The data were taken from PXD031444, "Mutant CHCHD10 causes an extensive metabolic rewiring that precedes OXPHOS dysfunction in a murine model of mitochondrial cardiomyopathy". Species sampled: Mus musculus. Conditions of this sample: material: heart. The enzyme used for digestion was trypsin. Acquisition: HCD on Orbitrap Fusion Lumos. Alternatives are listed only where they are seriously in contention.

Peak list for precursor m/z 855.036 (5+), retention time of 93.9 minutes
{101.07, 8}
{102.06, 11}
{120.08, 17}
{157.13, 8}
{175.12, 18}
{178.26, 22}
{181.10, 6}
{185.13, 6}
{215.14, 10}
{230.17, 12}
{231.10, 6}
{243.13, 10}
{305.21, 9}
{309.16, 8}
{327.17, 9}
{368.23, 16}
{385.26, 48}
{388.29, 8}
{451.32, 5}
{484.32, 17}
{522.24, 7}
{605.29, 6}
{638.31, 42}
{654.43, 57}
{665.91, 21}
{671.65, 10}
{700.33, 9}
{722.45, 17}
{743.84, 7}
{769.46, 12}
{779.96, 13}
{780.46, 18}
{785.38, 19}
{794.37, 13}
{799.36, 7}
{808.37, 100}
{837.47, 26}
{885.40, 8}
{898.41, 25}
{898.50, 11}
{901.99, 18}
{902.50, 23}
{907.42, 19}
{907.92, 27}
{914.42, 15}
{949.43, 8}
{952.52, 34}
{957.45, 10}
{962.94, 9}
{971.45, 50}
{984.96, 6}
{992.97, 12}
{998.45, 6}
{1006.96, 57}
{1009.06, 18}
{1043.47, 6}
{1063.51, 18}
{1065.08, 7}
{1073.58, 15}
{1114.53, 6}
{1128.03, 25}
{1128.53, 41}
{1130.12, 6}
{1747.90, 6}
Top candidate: (tmtpro)-SMDFEEAERSEPTQALELTEDDIK(tmtpro)EDGIVPLR, 0.99
PTMs: a TMTpro tag on the N-terminus and a TMTpro tag on K24
Monoisotopic mass: 4270.1448 Da
Intensity explained: 87%
Source protein: Thioredoxin-like protein 1 (Txnl1, Q8CDN6)
Organism: Mus musculus
Order not fixed by the main ion series: S1-D3, A7-R9, P12-T13, G27-I28, P30-L31
Peak labels: 101.07 -> immonium Q | 102.06 -> immonium E | 120.08 -> immonium F | 157.13 -> int AL-CO | 175.12 -> y1 | 185.13 -> int AL | 215.14 -> int LT | 231.10 -> int TE | 243.13 -> int LE | 305.21 -> intact tag | 309.16 -> int PTQ-H2O | 327.17 -> int PTQ | 368.23 -> y3-NH3 | 385.26 -> y3 | 484.32 -> y4 | 638.31 -> b3 | 654.43 -> y6 | 665.91 -> y9 2+ | 700.33 -> b9 2+ | 722.45 -> y10 2+ | 743.84 -> b10 2+ | 769.46 -> y7 | 779.96 -> y11 2+ | 780.46 -> y11 2+ isotope | 785.38 -> b4 | 799.36 -> b11-H2O 2+ | 808.37 -> b11 2+ | 837.47 -> y12 2+ | 898.41 -> b13-H2O 2+ | 898.50 -> y8 | 901.99 -> y13 2+ | 902.50 -> y13 2+ isotope | 907.42 -> b13 2+ | 907.92 -> b13 2+ isotope | 914.42 -> b5 | 952.52 -> y14 2+ | 962.94 -> b14-NH3 2+ | 971.45 -> b14 2+ | 998.45 -> b15-NH3 2+ | 1006.96 -> b15 2+ | 1009.06 -> y15 2+ | 1043.47 -> b6 | 1063.51 -> b16 2+ | 1065.08 -> y16-NH3 2+ | 1073.58 -> y16 2+ | 1128.03 -> b17 2+ | 1128.53 -> b17 2+ isotope | 1130.12 -> y17 2+